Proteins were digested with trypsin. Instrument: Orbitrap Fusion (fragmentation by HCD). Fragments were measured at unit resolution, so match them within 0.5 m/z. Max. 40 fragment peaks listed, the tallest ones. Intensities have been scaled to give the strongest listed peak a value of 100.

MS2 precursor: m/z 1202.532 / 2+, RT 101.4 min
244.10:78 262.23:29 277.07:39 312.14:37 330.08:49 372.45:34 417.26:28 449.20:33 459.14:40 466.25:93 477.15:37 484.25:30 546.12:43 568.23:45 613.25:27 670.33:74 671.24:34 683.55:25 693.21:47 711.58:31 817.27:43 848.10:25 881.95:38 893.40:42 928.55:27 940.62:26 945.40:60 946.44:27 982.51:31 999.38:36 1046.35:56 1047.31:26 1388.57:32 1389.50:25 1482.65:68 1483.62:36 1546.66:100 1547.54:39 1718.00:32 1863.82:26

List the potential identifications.
EAEFFSFGTNDLTQM[+15.9949]GFGFSR - 99%

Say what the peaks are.
- 262.23: y2
- 466.25: y4
- 613.25: y5
- 670.33: y6
- 817.27: y7
- 945.40: y8
- 1046.35: y9
- 1388.57: y12
- 1546.66: y14
- 330.08: b3
- 477.15: b4
- 244.10: y2-H2O
- 312.14: b3-H2O
- 459.14: b4-H2O
- 693.21: b6-H2O
- 449.20: a4 or y4-NH3
- 671.24: y6 M+1
- 946.44: y8 M+1
- 1047.31: y9 M+1
- 1389.50: y12 M+1
- 1547.54: y14 M+1

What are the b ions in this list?
b3 and b4.

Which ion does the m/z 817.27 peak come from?
m/z 817.27: y7, the last 7 residues (MGFGFSR), charge 1+.

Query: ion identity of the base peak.
Peak at m/z 1546.66, assigned y14: the last 14 residues (GTNDLTQMGFGFSR), charge 1+.

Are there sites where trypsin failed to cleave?
The peptide contains none.